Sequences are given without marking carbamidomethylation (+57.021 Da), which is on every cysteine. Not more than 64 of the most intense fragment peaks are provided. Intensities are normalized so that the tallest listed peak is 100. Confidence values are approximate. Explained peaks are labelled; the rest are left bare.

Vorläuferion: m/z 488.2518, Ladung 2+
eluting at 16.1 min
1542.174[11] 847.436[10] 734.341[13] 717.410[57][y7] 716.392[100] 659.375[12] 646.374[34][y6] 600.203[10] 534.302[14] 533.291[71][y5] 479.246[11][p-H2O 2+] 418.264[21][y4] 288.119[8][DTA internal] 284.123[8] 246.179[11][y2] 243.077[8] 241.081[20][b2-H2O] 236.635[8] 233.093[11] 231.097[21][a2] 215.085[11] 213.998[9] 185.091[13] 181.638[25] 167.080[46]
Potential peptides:
1. EEALDTAVK (confidence 99%)
PTMs: none; Chemical formula: C41H70N10O17; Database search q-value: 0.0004; Source protein: Protein SCP160 (SCP160, P06105); Protein positions: 1131-1139; Taxon: Saccharomyces cerevisiae; Neutral mass: 974.489 Da; Residues whose order the peaks leave open: T6-A7, V8-K9

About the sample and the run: The sample material stems from Saccharomyces cerevisiae. Sample details: strain: BY4741; material: isolated vacuoles; genotype: vps35 deletion; time: stationary phase. Enzymatic digestion was performed using trypsin. Note that the data were acquired on Orbitrap Eclipse with HCD fragmentation.